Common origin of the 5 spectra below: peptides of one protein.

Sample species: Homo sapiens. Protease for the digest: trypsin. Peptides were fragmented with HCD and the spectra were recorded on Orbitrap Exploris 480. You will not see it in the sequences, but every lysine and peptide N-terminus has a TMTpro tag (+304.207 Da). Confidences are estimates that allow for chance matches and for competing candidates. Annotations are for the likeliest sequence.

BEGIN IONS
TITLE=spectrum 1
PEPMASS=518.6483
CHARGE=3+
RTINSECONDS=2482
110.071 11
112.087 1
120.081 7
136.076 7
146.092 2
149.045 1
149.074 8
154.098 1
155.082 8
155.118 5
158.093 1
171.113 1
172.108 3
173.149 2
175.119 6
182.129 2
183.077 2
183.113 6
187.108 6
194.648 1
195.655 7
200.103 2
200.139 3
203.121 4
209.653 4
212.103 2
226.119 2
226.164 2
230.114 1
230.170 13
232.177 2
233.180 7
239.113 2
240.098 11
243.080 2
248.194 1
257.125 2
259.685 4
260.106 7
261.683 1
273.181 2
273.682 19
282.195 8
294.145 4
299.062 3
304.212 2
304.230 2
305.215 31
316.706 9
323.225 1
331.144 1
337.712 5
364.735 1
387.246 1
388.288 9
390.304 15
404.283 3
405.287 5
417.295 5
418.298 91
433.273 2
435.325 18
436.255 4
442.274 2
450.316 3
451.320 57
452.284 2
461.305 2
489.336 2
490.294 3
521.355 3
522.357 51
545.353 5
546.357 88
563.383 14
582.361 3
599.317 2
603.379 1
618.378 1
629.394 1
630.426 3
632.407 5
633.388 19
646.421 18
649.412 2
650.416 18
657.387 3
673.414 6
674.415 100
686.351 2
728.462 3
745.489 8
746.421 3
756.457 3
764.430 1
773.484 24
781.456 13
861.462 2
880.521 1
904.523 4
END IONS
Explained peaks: [(451.320, "y1 +K"), (226.164, "y1++"), (522.357, "y2 +A"), (261.683, "y2++"), (650.416, "y3 +Q"), (781.456, "y4 +M"), (880.521, "y5 +V"), (418.298, "b1 +L"), (546.357, "b2 +Q"), (674.415, "b3 +Q"), (773.484, "b4 +V"), (904.523, "b5 +M"), (632.407, "y3-H2O"), (633.388, "y3-NH3"), (764.430, "y4-NH3"), (657.387, "b3-NH3"), (756.457, "b4-NH3"), (390.304, "a1"), (646.421, "a3"), (745.489, "a4"), (172.108, "internal QA-CO"), (200.103, "internal QA"), (257.125, "internal QQ"), (260.106, "internal MQ"), (331.144, "internal MQA"), (305.215, "whole tag")]
Best candidate: LQQVMQAK (0.99)

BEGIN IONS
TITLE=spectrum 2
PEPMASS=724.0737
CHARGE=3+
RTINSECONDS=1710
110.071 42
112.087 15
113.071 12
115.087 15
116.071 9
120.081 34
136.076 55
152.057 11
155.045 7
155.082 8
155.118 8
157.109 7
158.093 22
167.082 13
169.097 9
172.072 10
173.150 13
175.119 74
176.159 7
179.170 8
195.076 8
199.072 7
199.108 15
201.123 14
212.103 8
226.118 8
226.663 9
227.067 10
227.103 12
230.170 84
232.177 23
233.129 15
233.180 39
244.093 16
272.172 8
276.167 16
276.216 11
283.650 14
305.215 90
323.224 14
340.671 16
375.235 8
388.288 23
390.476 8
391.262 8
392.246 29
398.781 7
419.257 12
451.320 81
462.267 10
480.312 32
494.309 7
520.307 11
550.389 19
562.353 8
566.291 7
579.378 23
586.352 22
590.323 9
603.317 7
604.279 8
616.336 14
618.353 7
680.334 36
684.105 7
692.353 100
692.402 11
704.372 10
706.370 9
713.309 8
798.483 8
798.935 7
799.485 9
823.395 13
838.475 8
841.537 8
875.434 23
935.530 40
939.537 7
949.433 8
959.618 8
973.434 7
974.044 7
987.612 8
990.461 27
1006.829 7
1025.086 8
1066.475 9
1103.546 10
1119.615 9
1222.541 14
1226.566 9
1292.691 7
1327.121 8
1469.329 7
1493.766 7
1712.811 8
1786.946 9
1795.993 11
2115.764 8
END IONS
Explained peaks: [(451.320, "y1 +K"), (579.378, "y2 +Q"), (838.475, "y4 +MQ"), (935.530, "y5 +P"), (392.246, "b1 +S"), (987.612, "b3 +KY"), (494.309, "b3++"), (618.353, "b5++ +M[Oxidation]T"), (562.353, "y2-NH3"), (1119.615, "y7-CH4SO"), (959.618, "a3"), (136.076, "immonium Y"), (305.215, "whole tag")]
Best candidate: SKYM[Oxidation]TPMQQK (0.99)

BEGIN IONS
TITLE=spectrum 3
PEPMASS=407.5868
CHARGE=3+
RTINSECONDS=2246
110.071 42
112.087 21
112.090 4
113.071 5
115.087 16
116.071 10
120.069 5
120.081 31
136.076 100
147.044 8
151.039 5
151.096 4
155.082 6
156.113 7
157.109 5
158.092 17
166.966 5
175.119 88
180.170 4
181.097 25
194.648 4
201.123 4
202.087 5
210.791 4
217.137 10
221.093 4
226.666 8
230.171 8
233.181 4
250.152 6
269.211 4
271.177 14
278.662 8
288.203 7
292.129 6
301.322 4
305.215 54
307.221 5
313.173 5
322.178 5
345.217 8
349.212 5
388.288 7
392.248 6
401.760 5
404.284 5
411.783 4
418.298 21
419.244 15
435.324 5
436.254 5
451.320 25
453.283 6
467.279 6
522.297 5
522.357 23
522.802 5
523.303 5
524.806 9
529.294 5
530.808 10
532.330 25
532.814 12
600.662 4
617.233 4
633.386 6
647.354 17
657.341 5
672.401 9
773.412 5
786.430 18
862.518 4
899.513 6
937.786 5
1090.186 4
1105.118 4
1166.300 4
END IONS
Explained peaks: [(175.119, "y1 +R"), (288.203, "y2 +L"), (419.244, "y3 +M"), (532.330, "y4 +L"), (647.354, "y5 +D"), (418.298, "b1 +L"), (345.217, "b3++ +RD"), (401.760, "b4++ +L"), (467.279, "b5++ +M"), (157.109, "y1-H2O"), (158.092, "y1-NH3"), (271.177, "y2-NH3"), (786.430, "y6-NH3"), (672.401, "b3-NH3"), (112.087, "immonium R-NH3"), (305.215, "whole tag")]
Best candidate: LRDLMLR (0.99)

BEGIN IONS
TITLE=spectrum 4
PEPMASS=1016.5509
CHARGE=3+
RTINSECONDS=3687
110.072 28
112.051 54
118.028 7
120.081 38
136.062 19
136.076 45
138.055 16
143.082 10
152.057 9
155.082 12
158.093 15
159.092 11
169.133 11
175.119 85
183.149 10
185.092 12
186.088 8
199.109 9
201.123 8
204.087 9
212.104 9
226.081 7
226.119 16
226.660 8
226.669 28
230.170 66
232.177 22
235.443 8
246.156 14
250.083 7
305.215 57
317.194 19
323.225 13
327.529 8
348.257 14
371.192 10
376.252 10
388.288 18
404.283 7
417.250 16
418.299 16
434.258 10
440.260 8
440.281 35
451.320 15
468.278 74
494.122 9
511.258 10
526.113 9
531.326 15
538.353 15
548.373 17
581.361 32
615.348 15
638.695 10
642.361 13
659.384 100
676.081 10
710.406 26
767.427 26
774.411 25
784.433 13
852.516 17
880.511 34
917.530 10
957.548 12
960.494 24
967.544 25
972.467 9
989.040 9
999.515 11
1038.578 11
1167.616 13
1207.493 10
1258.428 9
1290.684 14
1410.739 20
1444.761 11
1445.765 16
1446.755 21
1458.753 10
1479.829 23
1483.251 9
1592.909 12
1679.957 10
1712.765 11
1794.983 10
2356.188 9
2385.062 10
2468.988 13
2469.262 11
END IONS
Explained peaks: [(175.119, "y1 +R"), (246.156, "y2 +A"), (317.194, "y3 +A"), (531.326, "y5 +TL"), (659.384, "y6 +Q"), (774.411, "y7 +D"), (960.494, "y8 +W"), (1479.829, "y10 +SK"), (1592.909, "y11 +I"), (1290.684, "y21++"), (468.278, "b1 +Y"), (581.361, "b2 +I"), (710.406, "b3 +E"), (767.427, "b4 +G"), (880.511, "b5 +L"), (967.544, "b6 +S"), (1038.578, "b7 +A"), (1167.616, "b8 +E"), (158.093, "y1-NH3"), (642.361, "y6-NH3"), (440.281, "a1"), (852.516, "a5"), (143.082, "internal AA"), (201.123, "internal LS"), (136.076, "immonium Y"), (159.092, "immonium W"), (305.215, "whole tag")]
Best candidate: YIEGLSAESNSISKWDQTLAAR (0.99)

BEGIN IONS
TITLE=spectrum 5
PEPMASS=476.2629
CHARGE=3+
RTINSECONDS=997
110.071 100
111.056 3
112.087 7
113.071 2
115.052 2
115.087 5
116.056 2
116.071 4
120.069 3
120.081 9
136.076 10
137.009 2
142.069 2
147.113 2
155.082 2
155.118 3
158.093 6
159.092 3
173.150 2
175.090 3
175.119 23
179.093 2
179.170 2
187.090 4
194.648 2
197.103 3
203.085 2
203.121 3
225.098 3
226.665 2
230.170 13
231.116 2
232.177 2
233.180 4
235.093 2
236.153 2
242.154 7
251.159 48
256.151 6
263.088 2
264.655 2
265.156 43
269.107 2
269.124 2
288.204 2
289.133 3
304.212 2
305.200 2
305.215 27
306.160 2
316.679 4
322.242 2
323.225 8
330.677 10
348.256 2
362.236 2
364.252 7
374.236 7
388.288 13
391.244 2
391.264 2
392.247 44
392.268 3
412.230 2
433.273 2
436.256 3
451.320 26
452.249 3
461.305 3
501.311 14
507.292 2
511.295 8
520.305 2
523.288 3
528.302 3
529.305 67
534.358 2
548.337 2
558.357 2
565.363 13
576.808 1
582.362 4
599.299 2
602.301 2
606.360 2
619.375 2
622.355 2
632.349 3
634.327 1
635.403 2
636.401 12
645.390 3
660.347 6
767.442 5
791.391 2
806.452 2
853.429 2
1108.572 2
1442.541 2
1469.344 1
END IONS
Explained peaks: [(451.320, "y1 +K"), (565.363, "y2 +N"), (636.401, "y3 +A"), (767.442, "y4 +M"), (392.247, "b1 +S"), (529.305, "b2 +H"), (265.156, "b2++"), (660.347, "b3 +M"), (330.677, "b3++"), (791.391, "b4 +M"), (548.337, "y2-NH3"), (619.375, "y3-NH3"), (511.295, "b2-H2O"), (256.151, "b2-H2O++"), (364.252, "a1"), (501.311, "a2"), (632.349, "a3"), (175.090, "internal MA-CO"), (203.085, "internal MA"), (235.093, "internal MM-CO"), (263.088, "internal MM"), (269.107, "internal HM"), (110.071, "immonium H"), (305.215, "whole tag")]
Best candidate: SHMMANK (0.99)

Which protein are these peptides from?
Protein polybromo-1 (PBRM1, Q86U86).